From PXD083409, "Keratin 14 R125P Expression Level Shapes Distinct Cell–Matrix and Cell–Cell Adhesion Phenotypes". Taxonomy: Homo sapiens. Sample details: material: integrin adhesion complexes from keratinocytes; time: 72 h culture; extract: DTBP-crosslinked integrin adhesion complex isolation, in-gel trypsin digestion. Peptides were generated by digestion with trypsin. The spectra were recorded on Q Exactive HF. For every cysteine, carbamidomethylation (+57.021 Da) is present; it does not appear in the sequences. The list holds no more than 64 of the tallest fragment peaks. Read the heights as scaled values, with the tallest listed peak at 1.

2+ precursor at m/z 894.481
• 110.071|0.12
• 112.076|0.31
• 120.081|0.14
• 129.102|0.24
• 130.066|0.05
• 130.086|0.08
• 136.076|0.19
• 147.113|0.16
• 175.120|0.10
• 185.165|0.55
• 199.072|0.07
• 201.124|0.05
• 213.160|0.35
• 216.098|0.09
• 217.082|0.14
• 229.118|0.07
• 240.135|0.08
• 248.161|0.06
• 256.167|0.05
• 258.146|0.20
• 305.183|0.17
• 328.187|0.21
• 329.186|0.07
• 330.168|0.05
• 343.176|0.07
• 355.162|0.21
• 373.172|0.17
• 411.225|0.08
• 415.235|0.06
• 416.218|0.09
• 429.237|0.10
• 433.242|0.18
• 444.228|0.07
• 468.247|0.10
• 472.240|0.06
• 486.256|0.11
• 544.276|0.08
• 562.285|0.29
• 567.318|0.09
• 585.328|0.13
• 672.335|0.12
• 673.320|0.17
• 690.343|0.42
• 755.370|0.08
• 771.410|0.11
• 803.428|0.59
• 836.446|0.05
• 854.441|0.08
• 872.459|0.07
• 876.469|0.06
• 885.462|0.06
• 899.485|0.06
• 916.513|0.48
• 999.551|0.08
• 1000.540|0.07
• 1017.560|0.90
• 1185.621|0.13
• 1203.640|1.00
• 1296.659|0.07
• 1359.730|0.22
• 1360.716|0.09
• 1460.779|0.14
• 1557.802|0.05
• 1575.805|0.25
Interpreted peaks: 147.11 [y1], 248.16 [y2], 305.18 [y3], 433.24 [y4], 562.29 [y5], 690.34 [y6], 803.43 [y7], 916.51 [y8], 1017.56 [y9], 1203.64 [y10], 1359.73 [y11], 1460.78 [y12], 1575.81 [y13], 213.16 [b2], 328.19 [b3], 429.24 [b4], 585.33 [b5], 771.41 [b6], 872.46 [b7], 129.10 [y1-H2O], 130.09 [y1-NH3], 415.24 [y4-H2O], 416.22 [y4-NH3], 544.28 [y5-H2O], 672.34 [y6-H2O], 673.32 [y6-NH3], 899.49 [y8-NH3], 999.55 [y9-H2O], 1000.54 [y9-NH3], 1185.62 [y10-H2O], 1557.80 [y13-H2O], 411.23 [b4-H2O], 567.32 [b5-H2O], 854.44 [b7-H2O], 185.17 [a2], 199.07 [int. DT-H2O], 201.12 [int. LD-CO], 217.08 [int. DT], 229.12 [int. LD], 240.14 [int. TK[Formyl]-H2O], 258.15 [int. TK[Formyl]], 330.17 [int. LDT], 343.18 [int. K[Formyl]W], 355.16 [int. DTK[Formyl]-H2O], 373.17 [int. DTK[Formyl]], 444.23 [int. TK[Formyl]W], 486.26 [int. LDTK[Formyl]]
Best match: VLDTK[Formyl]WTLLQEQGTK
Confidence in the match: strong
Other contenders: -
Calculated mass: 1786.9465 Da | Bond coverage: 13 of 14 | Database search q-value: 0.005 | Neutral mass: 1786.947 Da | Residues whose order the peaks leave open: V1-L2